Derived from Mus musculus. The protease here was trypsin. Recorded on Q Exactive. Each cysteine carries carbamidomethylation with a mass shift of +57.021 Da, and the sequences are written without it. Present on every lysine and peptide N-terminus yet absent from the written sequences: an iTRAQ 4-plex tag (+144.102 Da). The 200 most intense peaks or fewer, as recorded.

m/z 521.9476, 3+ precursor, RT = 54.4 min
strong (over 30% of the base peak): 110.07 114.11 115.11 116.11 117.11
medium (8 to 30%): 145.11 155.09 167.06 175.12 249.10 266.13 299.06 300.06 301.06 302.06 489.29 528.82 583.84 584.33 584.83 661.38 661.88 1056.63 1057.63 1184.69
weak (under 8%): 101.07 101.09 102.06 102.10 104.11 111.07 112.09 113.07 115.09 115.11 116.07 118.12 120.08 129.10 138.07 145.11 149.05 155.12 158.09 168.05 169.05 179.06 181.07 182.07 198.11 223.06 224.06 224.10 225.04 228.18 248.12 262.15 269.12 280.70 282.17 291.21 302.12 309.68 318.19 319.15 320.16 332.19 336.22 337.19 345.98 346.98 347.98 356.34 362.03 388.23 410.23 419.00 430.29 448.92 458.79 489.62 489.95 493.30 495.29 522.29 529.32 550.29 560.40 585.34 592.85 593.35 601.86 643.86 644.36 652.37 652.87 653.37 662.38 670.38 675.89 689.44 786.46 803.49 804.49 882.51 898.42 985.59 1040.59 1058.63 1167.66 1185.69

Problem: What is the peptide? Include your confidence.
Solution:
* HQAS[Phospho]INELKR (confidence 99%)

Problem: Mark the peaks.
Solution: immonium Q 101.07 | immonium E 102.06 | immonium H 110.07 | immonium H+i 111.07 | immonium R-NH3 112.09 | reporter 114.11 | reporter 115.11 | reporter 115.11 | reporter 116.11 | reporter 117.11 | reporter+i 118.12 | intact tag 145.11 | y1-NH3 158.09 | y1 175.12 | y3(2+) 280.70 | b1 282.17 | b5-H3PO4(2+) 332.19 | y4-H2O(2+) 336.22 | b2 410.23 | y2-NH3 430.29 | y6(2+) 458.79 | precursor-H3PO4(3+) 489.29 | precursor-H3PO4(3+)+i 489.62 | precursor-H3PO4(3+)+2i 489.95 | y7-H3PO4(2+) 493.30 | y8-H3PO4(2+) 528.82 | y8-H3PO4(2+)+i 529.32 | b4-H3PO4 550.29 | y3 560.40 | y9-H3PO4(2+) 592.85 | y9-H3PO4(2+)+i 593.35 | y4 689.44 | y5-NH3 786.46 | y5 803.49 | y5+i 804.49 | y7-H3PO4 985.59 | y8-H3PO4 1056.63 | y8-H3PO4+i 1057.63 | y8-H3PO4+2i 1058.63 | y9-H3PO4 1184.69

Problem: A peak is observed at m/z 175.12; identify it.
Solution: m/z 175.12, ion y1, the last residue (R), charge 1+.

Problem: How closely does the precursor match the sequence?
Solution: The calculated value is m/z 521.9464, and the resulting error is +2.3 ppm.